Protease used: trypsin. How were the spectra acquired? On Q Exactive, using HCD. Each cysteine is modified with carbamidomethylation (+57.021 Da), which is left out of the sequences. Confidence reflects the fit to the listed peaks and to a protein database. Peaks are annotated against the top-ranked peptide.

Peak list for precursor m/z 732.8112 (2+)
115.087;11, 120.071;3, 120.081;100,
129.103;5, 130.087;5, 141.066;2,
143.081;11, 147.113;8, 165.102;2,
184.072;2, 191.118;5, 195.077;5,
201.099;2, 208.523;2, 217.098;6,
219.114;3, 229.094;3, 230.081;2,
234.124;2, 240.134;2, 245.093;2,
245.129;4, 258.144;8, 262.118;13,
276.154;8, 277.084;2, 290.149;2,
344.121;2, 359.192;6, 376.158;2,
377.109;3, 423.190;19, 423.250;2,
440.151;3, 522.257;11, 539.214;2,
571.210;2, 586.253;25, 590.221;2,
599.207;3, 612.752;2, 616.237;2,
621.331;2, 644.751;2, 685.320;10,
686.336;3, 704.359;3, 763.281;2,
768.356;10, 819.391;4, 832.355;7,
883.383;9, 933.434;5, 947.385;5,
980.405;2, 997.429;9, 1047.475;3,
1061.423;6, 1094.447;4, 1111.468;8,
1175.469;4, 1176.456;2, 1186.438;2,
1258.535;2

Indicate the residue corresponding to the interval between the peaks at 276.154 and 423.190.
Observed 147.036, residue mass 147.035, matched to methionine (M) with oxidation.

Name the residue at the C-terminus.
Lysine, symbol K.

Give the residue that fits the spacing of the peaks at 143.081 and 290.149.
The interval measures 147.068 and matches phenylalanine (F), residue mass 147.068.

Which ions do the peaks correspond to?
147.11 y1 +K
276.15 y2 +E
423.19 y3 +M(ox)
586.25 y4 +Y
685.32 y5 +V
832.36 y6 +M(ox)
947.39 y7 +D
1061.42 y8 +N
1175.47 y9 +N
143.08 b2 +AA
290.15 b3 +F
129.10 y1-H2O
130.09 y1-NH3
258.14 y2-H2O
359.19 y3-CH4SO
522.26 y4-CH4SO
768.36 y6-CH4SO
883.38 y7-CH4SO
997.43 y8-CH4SO
1111.47 y9-CH4SO
1258.54 y10-CH4SO
616.24 b6-NH3
115.09 a2
191.12 internal AF-CO
201.10 internal NN-CO
219.11 internal AF
229.09 internal NN
234.12 internal FN-CO
262.12 internal FN
277.08 internal M(ox)E
344.12 internal NND
376.16 internal FNN
377.11 internal NDM(ox)
440.15 internal YM(ox)E
539.21 internal VYM(ox)E
120.08 F immonium

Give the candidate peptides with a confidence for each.
AAFNNDM(ox)VYM(ox)EK (prob. 99%)

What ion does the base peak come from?
Ion F immonium is the peak at m/z 120.081: the immonium ion of phenylalanine.

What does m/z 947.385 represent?
m/z: 947.385 | Ion: y7 | Description: the last 7 residues (DMVYMEK), charge 1+

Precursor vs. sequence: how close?
m/z calculated: 732.8103. Resulting error: +1.2 ppm.